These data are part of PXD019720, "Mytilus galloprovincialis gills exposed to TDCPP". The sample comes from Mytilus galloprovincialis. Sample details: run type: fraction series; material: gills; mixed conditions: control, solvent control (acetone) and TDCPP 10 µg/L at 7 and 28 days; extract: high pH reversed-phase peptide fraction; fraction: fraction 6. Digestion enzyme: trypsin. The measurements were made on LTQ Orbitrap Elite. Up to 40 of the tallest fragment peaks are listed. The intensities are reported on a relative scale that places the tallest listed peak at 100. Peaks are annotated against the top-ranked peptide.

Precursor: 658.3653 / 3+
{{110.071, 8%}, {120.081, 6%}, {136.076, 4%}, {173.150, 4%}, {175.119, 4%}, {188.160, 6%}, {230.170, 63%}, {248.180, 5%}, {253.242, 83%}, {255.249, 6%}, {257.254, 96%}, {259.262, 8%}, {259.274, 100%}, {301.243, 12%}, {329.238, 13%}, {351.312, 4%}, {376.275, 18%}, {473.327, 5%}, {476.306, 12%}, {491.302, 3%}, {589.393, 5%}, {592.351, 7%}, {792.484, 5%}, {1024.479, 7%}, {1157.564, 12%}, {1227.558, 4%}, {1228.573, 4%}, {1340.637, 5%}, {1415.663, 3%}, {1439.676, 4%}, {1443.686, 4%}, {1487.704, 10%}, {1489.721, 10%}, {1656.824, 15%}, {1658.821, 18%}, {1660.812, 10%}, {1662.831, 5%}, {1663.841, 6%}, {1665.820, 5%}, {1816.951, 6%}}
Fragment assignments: immonium F (120.081), intact tag (230.170), a1 (301.243), b1 (329.238), y1 (376.275), b2 (476.306), y2 (491.302), b3 (589.393), y3 (592.351), b6 (1024.479)
Ranked matches:
* [TMT6plex]-VFLC[Carbamidomethyl]C[Carbamidomethyl]DK[TMT6plex]TDK[TMT6plex] - 90%
Mods: a TMT 6/10/11-plex tag on the N-terminus, carbamidomethylation on C4, carbamidomethylation on C5, a TMT 6/10/11-plex tag on K7 and a TMT 6/10/11-plex tag on K10 | Formula: C78[13C]12H148N17[15N]3O24S2 | Calculated mass: 1972.0730 Da | Explained intensity: 24% | From protein: non-specific serine/threonine protein kinase (MGAL_10B009719, A0A8B6DTD9) | Neutral mass: 1972.074 Da | Residues whose order the peaks leave open: C4-D6